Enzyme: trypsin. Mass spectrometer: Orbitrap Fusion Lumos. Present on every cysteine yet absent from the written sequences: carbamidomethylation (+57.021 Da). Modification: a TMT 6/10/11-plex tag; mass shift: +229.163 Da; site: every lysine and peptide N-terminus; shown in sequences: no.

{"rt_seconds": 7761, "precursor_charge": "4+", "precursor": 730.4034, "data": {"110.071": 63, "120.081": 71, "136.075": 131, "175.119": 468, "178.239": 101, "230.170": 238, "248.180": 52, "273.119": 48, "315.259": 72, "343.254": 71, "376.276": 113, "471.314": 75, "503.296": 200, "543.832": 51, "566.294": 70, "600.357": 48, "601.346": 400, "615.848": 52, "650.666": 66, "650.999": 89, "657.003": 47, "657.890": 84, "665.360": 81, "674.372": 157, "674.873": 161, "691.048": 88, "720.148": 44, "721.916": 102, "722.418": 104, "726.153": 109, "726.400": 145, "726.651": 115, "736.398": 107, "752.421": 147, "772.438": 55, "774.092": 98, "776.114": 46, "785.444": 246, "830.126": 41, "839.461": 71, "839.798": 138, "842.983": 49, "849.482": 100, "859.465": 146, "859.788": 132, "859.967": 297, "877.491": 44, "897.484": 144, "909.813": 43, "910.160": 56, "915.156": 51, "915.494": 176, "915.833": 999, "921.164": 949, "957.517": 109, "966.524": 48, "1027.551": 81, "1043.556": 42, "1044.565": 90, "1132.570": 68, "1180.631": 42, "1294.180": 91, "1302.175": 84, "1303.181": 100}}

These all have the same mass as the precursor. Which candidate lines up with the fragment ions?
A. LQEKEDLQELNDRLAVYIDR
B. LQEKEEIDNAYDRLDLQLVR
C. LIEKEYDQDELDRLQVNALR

LQEKEDLQELNDRLAVYIDR (A). b and y ions matched: 19 for A, 8 for B and 4 for C.

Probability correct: 0.99
Peak identities: imm Y at 136.08, y1 at 175.12, whole tag at 230.17, y2-NH3 at 273.12, a1 at 315.26, b1 at 343.25, b2 at 471.31, y8++ at 503.30, b5++ at 543.83, y4 at 566.29, b3 at 600.36, b6++ at 601.35, b7++ at 657.89, y5 at 665.36, y11++ at 674.37, y11++ M+1 at 674.87, b8++ at 721.92, b8++ M+1 at 722.42, parent-NH3++++ at 726.15, parent-NH3++++ M+1 at 726.40, parent-NH3++++ M+2 at 726.65, y6 at 736.40, b17+++ at 839.46, b17+++ M+1 at 839.80, b10++ at 842.98, y7 at 849.48, y14++ at 859.47, y14++ M+1 at 859.97, b19+++ at 915.49, b12++ at 957.52